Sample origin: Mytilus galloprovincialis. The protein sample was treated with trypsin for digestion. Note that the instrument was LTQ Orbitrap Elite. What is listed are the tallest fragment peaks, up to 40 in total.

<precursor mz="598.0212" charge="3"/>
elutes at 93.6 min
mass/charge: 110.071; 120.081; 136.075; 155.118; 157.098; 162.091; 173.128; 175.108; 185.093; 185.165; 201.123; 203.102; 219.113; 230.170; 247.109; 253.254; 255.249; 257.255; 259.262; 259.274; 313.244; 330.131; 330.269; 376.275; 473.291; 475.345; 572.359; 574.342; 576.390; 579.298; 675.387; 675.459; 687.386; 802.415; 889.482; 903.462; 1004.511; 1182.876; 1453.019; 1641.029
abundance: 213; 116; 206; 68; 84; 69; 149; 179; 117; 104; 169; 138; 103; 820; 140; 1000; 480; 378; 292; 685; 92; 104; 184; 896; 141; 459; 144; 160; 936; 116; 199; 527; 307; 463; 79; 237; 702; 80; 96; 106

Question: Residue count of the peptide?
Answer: The peptide is 12 residues long.

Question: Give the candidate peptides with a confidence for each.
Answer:
* TTDK(+229.16)VDDIVTVK(+229.16) [99%]

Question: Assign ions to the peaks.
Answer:
- a2, 175.11
- b2-H2O, 185.09
- b2, 203.10
- whole tag, 230.17
- internal VDD, 330.13
- y1, 376.28
- y2, 475.35
- internal DK(+229.16)V, 572.36
- internal TDK(+229.16), 574.34
- y3, 576.39
- b4, 675.39
- y4, 675.46
- internal DK(+229.16)VD, 687.39
- b6, 889.48
- b7, 1004.51

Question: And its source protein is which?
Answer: Coactosin-like protein (MGAL_10B065648, A0A8B6FSW2), residues 248 to 259.

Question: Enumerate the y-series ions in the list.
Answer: y1, y2, y3 and y4.

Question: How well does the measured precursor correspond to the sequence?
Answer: Theoretical m/z 598.0205; mass error +1.3 ppm.

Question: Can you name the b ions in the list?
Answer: b2, b4, b6 and b7.